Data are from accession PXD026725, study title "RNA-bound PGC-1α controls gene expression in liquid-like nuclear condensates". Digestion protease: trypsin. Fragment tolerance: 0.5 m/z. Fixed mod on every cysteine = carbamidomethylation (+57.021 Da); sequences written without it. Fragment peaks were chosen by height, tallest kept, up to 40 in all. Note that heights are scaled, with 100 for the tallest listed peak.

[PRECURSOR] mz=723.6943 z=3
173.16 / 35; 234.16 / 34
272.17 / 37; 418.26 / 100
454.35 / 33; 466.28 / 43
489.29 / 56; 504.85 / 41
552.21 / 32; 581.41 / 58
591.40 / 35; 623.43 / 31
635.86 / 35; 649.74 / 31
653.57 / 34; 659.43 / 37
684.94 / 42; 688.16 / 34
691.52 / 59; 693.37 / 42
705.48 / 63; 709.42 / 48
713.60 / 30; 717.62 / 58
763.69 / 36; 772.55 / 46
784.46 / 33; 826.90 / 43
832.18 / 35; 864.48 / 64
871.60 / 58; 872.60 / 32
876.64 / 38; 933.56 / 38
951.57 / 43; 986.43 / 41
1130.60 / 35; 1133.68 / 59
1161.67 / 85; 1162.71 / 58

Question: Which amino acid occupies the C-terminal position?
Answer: K, that is, lysine.

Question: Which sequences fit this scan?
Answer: ASLASRYDSPLHSASHAPSSK
Estimated confidence: 99%

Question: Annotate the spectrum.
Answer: 234.16 = y2 | 418.26 = y4 | 489.29 = y5 | 784.46 = y8 | 871.60 = y9 | 504.85 = y10²⁺ | 653.57 = y13²⁺ | 272.17 = b3 | 864.48 = b8 | 951.57 = b9 | 1161.67 = b11 | 581.41 = b11²⁺ | 649.74 = b12²⁺ | 693.37 = b13²⁺ | 772.55 = b15²⁺ | 876.64 = b17²⁺ | 872.60 = y9 iso1 | 1162.71 = b11 iso1

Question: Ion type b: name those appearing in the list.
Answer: b3, b8, b9, b11, b12, b13, b15 and b17.

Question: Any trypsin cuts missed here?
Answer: 1; cleavage was missed after R6.

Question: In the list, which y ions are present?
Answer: y2, y4, y5, y8, y9, y10 and y13.